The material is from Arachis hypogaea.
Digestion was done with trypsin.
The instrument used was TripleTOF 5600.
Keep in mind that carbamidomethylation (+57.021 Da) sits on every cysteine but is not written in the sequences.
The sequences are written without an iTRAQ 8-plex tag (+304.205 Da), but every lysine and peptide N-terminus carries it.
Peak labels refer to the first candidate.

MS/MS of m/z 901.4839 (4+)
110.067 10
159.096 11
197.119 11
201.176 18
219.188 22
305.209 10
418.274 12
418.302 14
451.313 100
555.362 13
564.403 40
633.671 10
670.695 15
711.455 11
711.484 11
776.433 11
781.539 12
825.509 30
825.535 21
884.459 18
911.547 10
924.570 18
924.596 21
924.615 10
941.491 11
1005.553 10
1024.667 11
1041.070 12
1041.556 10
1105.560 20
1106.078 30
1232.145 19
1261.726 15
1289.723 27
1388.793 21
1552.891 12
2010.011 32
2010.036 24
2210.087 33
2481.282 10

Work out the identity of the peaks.
y1 = 451.313 | y2 = 564.403 | b17 = 2210.087 | y4 = 825.509 | b9 = 1289.723 | b15 = 2010.036 | b10 = 1388.793 | b17²⁺ = 1105.560 | b20-H2O²⁺ = 1232.145 | b13²⁺ = 884.459 | y5 = 924.570 | a9 = 1261.726 | b15³⁺ = 670.695 | b1 = 418.302 | b2 = 555.362 | b14²⁺ = 941.491 | y3 = 711.484 | b11²⁺ = 776.433 | b20 = 2481.282

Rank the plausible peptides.
LHIIEGANHVYTDNQAELASVVVNFIK
Est. probability: 99%